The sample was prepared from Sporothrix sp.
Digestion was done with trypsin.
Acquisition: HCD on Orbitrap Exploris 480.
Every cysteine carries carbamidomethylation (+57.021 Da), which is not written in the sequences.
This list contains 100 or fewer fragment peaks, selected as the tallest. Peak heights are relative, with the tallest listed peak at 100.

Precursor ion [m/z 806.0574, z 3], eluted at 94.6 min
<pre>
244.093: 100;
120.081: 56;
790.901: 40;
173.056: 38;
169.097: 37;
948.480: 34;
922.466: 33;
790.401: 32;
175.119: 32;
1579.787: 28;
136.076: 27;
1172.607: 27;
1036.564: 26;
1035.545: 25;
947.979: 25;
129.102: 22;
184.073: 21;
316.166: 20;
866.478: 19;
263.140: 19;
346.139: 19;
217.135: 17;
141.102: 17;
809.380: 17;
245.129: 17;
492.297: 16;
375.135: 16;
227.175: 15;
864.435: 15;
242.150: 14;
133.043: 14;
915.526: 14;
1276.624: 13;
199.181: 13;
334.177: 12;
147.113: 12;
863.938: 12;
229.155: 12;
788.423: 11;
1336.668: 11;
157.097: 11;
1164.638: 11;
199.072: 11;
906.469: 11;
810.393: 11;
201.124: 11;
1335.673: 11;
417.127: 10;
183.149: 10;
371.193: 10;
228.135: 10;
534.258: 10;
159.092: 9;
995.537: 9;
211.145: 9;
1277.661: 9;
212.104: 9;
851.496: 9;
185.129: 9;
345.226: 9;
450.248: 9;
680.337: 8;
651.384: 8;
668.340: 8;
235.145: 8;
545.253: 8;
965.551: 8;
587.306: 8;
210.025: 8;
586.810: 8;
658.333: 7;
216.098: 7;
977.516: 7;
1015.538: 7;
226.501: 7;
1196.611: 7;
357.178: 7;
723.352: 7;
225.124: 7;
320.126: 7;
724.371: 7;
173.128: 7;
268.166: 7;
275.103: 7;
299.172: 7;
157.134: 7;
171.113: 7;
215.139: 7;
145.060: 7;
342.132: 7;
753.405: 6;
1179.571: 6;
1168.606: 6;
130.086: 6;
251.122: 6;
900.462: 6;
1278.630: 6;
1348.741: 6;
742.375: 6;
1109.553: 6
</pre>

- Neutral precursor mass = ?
  2415.150 Da, where the mass equals 3 times (m/z − 1.00728).

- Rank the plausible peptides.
  DGAMFPAFPFYHLIETEGFAR, near certain

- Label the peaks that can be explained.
  120.081 is imm(F); 136.076 is imm(Y); 145.060 is a2; 173.056 is b2; 175.119 is y1; 216.098 is a3; 244.093 is b3; 316.166 is FPA internal; 375.135 is b4; 450.248 is y4; 545.253 is PFYH internal; 586.810 is y10++; 587.306 is y10++ iso1; 658.333 is PFYHL internal; 668.340 is y11++; 680.337 is y6; 723.352 is PAFPFY internal; 790.401 is y13++; 790.901 is y13++ iso1; 809.380 is y7; 863.938 is y14++; 864.435 is y14++ iso1; 922.466 is y8; 947.979 is y16++; 948.480 is y16++ iso1; 1035.545 is y9; 1172.607 is y10; 1335.673 is y11; 1336.668 is y11 iso1; 1579.787 is y13